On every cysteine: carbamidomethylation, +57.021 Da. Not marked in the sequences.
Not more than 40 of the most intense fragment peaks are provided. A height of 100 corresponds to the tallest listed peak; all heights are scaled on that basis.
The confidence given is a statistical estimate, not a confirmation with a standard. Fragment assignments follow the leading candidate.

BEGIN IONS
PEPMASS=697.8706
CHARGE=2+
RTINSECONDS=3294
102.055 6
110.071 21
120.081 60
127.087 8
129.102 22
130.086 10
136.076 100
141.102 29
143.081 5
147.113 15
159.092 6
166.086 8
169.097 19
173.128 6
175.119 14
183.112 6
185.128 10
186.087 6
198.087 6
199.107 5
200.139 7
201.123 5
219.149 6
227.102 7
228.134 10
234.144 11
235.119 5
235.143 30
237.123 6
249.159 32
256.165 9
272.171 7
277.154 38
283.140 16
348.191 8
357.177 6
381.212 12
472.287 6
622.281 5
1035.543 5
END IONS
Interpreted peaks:
y1 +K	147.113
y2 +S	234.144
y3 +F	381.212
y9	1035.543
y1-H2O	129.102
y1-NH3	130.086
a2	235.143
internal PA-CO	141.102
internal PA	169.097
internal AN	186.087
internal NL-CO	200.139
internal NL	228.134
internal PAN	283.140
internal IFS	348.191
internal NLE	357.177
E immonium	102.055
F immonium	120.081
Y immonium	136.076
Call: YVPANLENIFSK
Confidence: 90%
Other contenders: none close
Elemental formula: C65H99N15O19
Mass error: +1.8 ppm
Share of listed intensity explained: 63%
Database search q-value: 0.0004
Precursor neutral mass: 1393.727 Da

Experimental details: Digested with trypsin. These are HCD spectra.